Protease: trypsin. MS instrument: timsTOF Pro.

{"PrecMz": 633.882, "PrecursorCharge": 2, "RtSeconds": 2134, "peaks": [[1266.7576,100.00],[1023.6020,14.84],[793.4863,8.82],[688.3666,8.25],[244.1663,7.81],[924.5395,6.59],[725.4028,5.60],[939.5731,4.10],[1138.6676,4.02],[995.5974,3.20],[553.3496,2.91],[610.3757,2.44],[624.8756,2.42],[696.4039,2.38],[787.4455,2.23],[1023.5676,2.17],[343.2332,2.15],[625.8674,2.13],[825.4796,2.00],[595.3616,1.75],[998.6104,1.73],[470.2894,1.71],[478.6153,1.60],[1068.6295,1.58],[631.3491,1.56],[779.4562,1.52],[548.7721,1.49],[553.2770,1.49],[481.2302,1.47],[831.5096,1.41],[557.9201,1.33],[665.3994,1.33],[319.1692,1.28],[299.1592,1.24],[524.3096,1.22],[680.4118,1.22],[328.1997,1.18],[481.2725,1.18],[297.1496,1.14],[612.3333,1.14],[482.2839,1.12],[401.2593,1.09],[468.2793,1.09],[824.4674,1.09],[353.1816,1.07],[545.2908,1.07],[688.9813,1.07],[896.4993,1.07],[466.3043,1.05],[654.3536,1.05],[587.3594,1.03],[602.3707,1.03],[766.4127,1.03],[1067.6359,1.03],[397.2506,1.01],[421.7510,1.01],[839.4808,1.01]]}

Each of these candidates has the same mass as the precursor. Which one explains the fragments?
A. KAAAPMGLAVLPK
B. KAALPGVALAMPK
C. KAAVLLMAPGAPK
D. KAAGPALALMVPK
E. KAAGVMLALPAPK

Option D. Matched b and y ions per candidate: 4 for A, 4 for B, 4 for C, 13 for D and 7 for E.

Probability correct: 0.99
Annotated peaks: y(2) at 244.1663; b(4) at 328.1997; y(3) at 343.2332; b(9)^2 at 397.2506; PALAL internal at 466.3043; y(9)^2 at 470.2894; y(5) at 587.3594; prec-18^2 at 624.8756; b(8) at 680.4118; b(9) at 793.4863; b(10) at 924.5395; y(9) at 939.5731; b(11) at 1023.6020; y(11) at 1067.6359; y(12) at 1138.6676; prec at 1266.7576